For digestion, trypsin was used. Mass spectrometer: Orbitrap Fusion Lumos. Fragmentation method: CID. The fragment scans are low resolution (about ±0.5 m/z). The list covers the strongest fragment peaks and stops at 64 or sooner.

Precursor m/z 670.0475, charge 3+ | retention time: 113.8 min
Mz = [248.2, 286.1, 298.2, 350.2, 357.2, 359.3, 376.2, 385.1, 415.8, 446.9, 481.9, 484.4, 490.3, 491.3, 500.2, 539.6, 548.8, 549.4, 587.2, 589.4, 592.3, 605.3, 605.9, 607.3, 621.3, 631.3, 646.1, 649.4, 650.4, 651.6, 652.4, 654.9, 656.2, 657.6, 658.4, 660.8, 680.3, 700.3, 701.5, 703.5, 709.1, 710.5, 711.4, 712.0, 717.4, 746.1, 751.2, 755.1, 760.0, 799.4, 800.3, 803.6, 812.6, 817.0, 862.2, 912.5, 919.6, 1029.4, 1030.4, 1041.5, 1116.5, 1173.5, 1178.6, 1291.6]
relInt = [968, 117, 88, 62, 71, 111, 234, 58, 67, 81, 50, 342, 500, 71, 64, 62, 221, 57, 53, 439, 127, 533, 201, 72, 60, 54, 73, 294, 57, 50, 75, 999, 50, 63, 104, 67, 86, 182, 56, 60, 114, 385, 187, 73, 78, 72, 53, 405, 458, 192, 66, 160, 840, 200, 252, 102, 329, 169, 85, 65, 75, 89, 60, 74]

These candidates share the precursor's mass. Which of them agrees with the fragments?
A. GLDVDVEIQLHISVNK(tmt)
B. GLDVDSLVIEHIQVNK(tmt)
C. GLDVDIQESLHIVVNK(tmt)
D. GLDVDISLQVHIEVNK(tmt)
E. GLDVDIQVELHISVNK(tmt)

B (GLDVDSLVIEHIQVNK(tmt)). Matches (b and y ions) = 13 for A, 29 for B, 14 for C, 19 for D and 13 for E.

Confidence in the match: high, 99%
Peaks accounted for:
b3: 286.1
a4: 357.2
y1-NH3 or y4(2+): 359.3
y1: 376.2
b4: 385.1
y5(2+): 415.8
y6(2+): 484.4
y2: 490.3
y2 M+1: 491.3
b5: 500.2
y7(2+): 548.8
b6: 587.2
y3: 589.4
y8(2+): 605.3
y9(2+): 654.9
b7: 700.3
b13(2+): 710.5
y4: 717.4
y11-H2O(2+): 746.1
y11(2+): 755.1
b14(2+): 760.0
b8: 799.4
b8 M+1: 800.3
y12-H2O(2+): 803.6
y12(2+): 812.6
b15(2+): 817.0
y13(2+): 862.2
b9: 912.5
y14(2+): 919.6
b10: 1041.5
b11: 1178.6
b12: 1291.6